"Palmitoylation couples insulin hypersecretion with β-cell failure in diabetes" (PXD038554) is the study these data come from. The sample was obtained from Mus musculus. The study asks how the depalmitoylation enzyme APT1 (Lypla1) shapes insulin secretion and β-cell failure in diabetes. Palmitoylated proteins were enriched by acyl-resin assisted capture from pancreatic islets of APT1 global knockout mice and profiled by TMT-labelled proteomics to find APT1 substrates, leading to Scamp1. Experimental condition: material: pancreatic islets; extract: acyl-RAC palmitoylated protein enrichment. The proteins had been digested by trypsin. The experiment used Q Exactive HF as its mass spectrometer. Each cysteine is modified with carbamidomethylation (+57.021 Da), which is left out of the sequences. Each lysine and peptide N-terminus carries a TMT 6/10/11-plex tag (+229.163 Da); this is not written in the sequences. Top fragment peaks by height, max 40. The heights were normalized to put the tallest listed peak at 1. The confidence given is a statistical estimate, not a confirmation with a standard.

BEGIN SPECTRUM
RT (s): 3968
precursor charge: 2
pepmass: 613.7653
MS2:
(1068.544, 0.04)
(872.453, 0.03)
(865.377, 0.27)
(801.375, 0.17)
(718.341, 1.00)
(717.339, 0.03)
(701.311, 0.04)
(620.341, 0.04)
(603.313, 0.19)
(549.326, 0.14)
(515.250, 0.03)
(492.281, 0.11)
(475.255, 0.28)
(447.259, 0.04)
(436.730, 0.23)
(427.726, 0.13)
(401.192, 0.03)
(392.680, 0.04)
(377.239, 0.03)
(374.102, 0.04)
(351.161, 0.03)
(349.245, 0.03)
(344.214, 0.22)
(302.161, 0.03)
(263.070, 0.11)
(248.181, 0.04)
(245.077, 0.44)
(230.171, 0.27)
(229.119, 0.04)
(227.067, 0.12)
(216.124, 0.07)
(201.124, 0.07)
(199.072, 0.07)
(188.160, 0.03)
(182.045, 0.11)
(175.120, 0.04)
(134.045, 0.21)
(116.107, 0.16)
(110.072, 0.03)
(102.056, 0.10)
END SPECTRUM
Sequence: NMQDM[+15.9949]VED
Confidence: 0.99
Formula: C45[13C]4H80N11[15N]O20S2
Monoisotopic mass: 1225.5158 Da
Mass error: +0.2 ppm
Backbone bonds with an ion: 6 of 7
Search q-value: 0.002
Organism: Homo sapiens
Measured neutral mass: 1225.516 Da
Specificity: one end was not made by the enzyme
Ion assignments: y1+ (134.05) | b1+ (344.21) | b2+ (475.26) | b3+ (603.31) | b4+ (718.34) | b5+ (865.38) | y2-H2O+ (245.08) | b4-NH3+ (701.31) | b5-CH4SO+ (801.38) | a2+ (447.26) | int VE-CO (201.12) | int VE (229.12) | int DM[+15.9949] (263.07) | imm. E (102.06) | tag ion (230.17)